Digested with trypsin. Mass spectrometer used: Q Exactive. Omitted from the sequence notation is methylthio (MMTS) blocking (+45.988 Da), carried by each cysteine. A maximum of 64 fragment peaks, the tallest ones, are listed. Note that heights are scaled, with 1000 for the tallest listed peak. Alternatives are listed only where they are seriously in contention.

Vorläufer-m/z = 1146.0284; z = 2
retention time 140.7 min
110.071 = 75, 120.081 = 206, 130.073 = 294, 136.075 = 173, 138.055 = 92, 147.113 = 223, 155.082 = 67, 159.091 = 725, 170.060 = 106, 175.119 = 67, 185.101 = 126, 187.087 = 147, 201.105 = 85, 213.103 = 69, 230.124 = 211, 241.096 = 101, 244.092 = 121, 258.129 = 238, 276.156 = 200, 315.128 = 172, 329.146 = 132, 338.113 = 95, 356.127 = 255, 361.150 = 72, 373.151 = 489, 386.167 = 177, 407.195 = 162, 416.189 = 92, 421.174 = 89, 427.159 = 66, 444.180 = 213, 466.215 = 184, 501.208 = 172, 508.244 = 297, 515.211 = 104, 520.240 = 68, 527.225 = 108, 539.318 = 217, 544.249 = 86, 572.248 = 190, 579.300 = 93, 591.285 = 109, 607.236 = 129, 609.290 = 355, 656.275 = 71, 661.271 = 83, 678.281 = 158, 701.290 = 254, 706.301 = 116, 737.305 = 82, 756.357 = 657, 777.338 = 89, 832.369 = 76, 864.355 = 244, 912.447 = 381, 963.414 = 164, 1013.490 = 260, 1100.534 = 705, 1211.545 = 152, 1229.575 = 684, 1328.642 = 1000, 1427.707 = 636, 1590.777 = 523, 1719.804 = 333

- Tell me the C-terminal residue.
  Lysine (K).

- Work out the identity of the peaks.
  120.081 [imm(F)]; 136.075 [imm(Y)]; 147.113 [y1]; 159.091 [imm(W)]; 244.092 [DAG internal]; 258.129 [b2]; 276.156 [y2]; 315.128 [ADAG internal]; 329.146 [AGAE internal]; 373.151 [b3]; 407.195 [y3]; 421.174 [GAEY internal]; 444.180 [b4]; 501.208 [b5]; 508.244 [y4]; 544.249 [a6]; 572.248 [b6]; 591.285 [y5-H2O]; 609.290 [y5]; 701.290 [b7]; 756.357 [y6]; 864.355 [b8]; 912.447 [y8]; 963.414 [b9]; 1013.490 [y9]; 1100.534 [y10]; 1211.545 [y11-H2O]; 1229.575 [y11]; 1328.642 [y12]; 1427.707 [y13]; 1590.777 [y14]; 1719.804 [y15]

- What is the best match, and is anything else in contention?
  WADAGAEYVVESTGVFTTMEK
Match probability: 99%

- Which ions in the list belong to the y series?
  y1, y2, y3, y4, y5, y6, y8, y9, y10, y11, y12, y13, y14 and y15.

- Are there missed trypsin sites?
  Missed sites: 0.

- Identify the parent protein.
  Glyceraldehyde-3-phosphate dehydrogenase (GAPDH, P00356), residues 85 to 105.

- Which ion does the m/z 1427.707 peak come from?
  Ion: y13. m/z: 1427.707. Corresponds to the last 13 residues (VVESTGVFTTMEK), charge 1+.